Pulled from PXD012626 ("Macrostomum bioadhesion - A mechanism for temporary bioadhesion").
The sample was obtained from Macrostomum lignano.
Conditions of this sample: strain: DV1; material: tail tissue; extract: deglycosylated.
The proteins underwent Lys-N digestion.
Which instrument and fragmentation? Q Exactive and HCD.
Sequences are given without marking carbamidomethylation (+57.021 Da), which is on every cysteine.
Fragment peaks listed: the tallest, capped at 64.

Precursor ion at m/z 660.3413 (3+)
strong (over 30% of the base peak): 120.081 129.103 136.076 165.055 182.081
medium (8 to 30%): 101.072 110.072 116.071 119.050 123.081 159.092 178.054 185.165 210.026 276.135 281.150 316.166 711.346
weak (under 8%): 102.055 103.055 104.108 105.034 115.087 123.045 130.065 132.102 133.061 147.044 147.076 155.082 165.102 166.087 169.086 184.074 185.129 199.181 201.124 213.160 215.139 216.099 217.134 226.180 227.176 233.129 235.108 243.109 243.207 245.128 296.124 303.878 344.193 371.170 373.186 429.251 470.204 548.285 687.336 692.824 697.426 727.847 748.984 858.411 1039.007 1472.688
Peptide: KNTFGYFQNGPFAILVY, 0.90
Modified residues: none; Molecular formula: C97H135N21O24; Calculated mass: 1977.9989 Da; Error: +1.6 ppm; Matched intensity: 59%; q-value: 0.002; Precursor neutral mass: 1978.002 Da
Annotated peaks: imm Q (101.07), imm F (120.08), imm Y (136.08), internal GP (155.08), y1+ (182.08), internal AI (185.13), internal LV-CO (185.17), internal IL-CO (199.18), internal LV (213.16), internal NT (216.10), internal PF-CO (217.13), internal IL (227.18), internal QN (243.11), internal PF (245.13), internal FQ (276.14), y2+ (281.15), internal PFA (316.17), b3+ (344.19), internal GPFA (373.19), internal PFAI (429.25), b5+ (548.29), b12-NH3++ (692.82), b6+ (711.35), b13-H2O++ (727.85), b7+ (858.41), b13+ (1472.69)